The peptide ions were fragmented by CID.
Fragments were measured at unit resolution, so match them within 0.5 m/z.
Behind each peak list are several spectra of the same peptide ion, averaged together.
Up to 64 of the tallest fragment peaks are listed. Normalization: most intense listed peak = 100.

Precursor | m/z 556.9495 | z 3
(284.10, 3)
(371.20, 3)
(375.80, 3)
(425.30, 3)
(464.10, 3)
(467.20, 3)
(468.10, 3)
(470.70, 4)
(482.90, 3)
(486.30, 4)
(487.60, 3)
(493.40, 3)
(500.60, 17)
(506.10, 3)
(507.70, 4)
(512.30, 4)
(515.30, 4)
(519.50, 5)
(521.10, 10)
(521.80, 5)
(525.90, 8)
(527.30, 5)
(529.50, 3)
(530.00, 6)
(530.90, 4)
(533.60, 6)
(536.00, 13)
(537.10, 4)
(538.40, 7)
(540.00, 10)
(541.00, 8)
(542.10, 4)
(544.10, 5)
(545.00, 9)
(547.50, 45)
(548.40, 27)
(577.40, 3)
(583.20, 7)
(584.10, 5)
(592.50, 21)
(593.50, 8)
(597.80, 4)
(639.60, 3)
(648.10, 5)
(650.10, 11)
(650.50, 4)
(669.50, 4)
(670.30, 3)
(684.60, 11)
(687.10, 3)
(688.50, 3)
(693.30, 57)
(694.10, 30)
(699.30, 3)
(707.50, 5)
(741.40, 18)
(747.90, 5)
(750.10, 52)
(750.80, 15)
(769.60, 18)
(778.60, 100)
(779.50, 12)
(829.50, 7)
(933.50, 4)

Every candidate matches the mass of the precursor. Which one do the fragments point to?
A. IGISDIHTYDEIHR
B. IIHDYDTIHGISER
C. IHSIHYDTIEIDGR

IGISDIHTYDEIHR, choice A. The b and y ion matches total 15 for A, 5 for B and 4 for C.

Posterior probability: 0.99
Annotated peaks:
284.10 → b3+
371.20 → b4+
425.30 → y3+
486.30 → b5+
500.60 → y12+++ or b9++
536.00 → y8++
592.50 → y9++
650.10 → y10++
684.60 → y11-H2O++
693.30 → y11++
750.10 → y12++
769.60 → y13-H2O++
778.60 → y13++
933.50 → y7+